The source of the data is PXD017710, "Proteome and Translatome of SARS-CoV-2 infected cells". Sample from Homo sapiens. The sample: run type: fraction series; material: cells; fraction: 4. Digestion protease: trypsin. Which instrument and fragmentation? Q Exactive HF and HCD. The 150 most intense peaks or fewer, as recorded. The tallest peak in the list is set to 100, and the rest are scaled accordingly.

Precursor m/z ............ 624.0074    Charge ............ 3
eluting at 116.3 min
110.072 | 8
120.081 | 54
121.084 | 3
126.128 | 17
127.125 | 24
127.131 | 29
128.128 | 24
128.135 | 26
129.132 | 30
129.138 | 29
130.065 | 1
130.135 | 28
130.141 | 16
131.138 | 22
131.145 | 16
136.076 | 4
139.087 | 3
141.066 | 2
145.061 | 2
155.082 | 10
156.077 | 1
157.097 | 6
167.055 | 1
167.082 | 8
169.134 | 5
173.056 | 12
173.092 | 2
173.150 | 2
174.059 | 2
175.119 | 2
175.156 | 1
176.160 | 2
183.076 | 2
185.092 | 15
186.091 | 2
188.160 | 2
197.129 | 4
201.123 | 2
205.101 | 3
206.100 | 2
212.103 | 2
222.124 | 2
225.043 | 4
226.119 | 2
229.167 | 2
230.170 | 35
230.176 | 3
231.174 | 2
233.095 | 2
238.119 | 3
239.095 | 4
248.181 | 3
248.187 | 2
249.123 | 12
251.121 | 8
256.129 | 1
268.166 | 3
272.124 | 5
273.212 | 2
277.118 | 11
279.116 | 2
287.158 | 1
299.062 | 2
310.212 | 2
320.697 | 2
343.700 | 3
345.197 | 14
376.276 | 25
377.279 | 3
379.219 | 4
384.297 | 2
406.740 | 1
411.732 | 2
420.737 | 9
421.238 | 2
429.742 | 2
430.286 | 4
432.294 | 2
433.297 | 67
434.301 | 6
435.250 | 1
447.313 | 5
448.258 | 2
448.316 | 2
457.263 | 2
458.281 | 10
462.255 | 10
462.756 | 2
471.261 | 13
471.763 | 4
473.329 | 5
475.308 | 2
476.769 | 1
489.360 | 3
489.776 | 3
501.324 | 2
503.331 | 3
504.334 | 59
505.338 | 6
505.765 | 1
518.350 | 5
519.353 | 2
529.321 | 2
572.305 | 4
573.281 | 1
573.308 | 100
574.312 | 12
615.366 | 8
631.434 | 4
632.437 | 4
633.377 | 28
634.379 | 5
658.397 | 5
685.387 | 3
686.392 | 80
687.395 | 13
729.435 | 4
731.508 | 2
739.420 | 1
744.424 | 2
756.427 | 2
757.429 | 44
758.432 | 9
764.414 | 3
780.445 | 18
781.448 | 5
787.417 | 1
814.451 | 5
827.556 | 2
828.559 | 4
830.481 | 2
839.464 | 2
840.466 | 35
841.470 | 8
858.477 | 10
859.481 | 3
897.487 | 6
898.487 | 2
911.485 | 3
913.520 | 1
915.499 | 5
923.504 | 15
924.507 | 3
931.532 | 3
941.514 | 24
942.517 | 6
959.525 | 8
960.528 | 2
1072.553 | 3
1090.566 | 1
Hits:
  [TMT6plex]-DIDLATTMFEAGK[TMT6plex] [0.99]
Modifications: a TMT 6/10/11-plex tag on the N-terminus and a TMT 6/10/11-plex tag on K13; Calculated monoisotopic mass: 1868.9959 Da; Explained intensity: 77%; Neutral mass: 1869.000 Da; Residues whose order the peaks leave open: none
Fragment assignments:
120.081 → F immonium
121.084 → F immonium isotope
126.128 → tag reporter
127.125 → tag reporter
127.131 → tag reporter
128.128 → tag reporter
128.135 → tag reporter
129.132 → tag reporter
129.138 → tag reporter
130.135 → tag reporter
130.141 → tag reporter
131.138 → tag reporter
131.145 → tag reporter
155.082 → internal AT-18
173.092 → internal AT
205.101 → internal TM-28
230.170 → intact tag
231.174 → intact tag isotope
233.095 → internal TM
249.123 → internal FE-28
251.121 → internal MF-28
277.118 → internal FE
279.116 → internal MF
345.197 → b1
376.276 → y1
377.279 → y1 isotope
430.286 → a2
433.297 → y2
434.301 → y2 isotope
458.281 → b2
504.334 → y3
505.338 → y3 isotope
573.308 → b3
574.312 → b3 isotope
615.366 → y4-18
633.377 → y4
634.379 → y4 isotope
658.397 → a4
686.392 → b4
687.395 → b4 isotope
729.435 → a5
739.420 → b5-18
757.429 → b5
758.432 → b5 isotope
780.445 → y5
781.448 → y5 isotope
830.481 → a6
840.466 → b6-18
841.470 → b6-18 isotope
858.477 → b6
859.481 → b6 isotope
911.485 → y6
931.532 → a7
941.514 → b7-18
942.517 → b7-18 isotope
959.525 → b7
960.528 → b7 isotope
1072.553 → b8-18
1090.566 → b8